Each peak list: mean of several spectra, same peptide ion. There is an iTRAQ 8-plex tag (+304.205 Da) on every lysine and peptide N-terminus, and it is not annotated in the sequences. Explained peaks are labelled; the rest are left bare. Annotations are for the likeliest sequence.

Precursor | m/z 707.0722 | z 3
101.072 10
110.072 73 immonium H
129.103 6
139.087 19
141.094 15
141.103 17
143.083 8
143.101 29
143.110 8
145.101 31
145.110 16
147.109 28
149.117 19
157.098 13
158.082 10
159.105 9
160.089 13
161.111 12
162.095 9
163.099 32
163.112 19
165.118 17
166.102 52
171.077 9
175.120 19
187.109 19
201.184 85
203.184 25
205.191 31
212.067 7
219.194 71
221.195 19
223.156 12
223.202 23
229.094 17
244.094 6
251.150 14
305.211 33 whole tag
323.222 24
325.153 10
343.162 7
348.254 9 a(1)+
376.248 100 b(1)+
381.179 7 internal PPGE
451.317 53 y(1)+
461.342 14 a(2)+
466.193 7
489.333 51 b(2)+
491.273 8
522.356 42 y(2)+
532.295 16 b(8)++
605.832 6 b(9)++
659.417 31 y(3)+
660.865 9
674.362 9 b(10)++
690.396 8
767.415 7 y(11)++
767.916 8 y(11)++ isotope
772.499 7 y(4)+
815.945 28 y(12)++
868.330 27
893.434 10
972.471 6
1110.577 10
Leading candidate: ALPPGEHGFHIHAK
How sure: firm, 99%
Modifications: only the fixed ones; Matched intensity: 36%; Bond coverage: 9 of 13; Protein's organism: Escherichia coli

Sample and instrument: Sample origin: Escherichia coli. Precursors were fragmented using HCD.